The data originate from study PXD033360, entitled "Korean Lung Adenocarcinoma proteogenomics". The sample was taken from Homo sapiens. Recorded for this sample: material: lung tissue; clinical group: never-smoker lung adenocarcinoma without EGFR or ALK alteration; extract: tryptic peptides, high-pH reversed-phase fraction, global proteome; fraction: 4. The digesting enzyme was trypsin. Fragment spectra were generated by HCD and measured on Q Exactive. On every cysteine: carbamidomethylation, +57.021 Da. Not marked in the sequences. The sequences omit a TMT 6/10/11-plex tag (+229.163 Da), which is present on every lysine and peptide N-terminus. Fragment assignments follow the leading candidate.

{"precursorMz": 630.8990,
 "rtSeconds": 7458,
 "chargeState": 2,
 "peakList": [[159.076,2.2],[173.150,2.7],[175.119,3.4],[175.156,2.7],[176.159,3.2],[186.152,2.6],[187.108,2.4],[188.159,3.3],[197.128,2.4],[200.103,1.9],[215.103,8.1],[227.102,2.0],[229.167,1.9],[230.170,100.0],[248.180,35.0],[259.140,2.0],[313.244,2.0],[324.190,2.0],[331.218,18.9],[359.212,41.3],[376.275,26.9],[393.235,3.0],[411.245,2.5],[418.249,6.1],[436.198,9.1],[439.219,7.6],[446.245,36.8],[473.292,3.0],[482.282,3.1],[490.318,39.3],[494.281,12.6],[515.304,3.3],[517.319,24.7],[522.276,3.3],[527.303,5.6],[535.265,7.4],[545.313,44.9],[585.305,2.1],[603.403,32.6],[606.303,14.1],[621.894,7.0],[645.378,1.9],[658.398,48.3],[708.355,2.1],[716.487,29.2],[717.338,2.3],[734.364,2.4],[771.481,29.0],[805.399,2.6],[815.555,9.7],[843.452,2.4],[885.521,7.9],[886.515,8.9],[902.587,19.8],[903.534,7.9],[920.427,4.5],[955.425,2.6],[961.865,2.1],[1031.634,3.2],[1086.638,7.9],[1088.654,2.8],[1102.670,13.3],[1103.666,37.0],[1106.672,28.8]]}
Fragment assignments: 376.275 y1, 490.318 y2, 603.403 y3, 716.487 y4, 815.555 y5, 902.587 y6, 359.212 b1, 446.245 b2, 545.313 b3, 658.398 b4, 771.481 b5, 885.521 b6, 473.292 y2-17, 527.303 b3-18, 331.218 a1, 418.249 a2, 517.319 a3, 621.894 parent-18(2+), 187.108 SV internal, 230.170 whole tag
Peptide call: ESVLLNK, firm
Chemical formula: C51[13C]8H103N11[15N]2O16 | Monoisotopic mass: 1259.7855 Da | Backbone bonds with an ion: 6 of 6 | Organism: Homo sapiens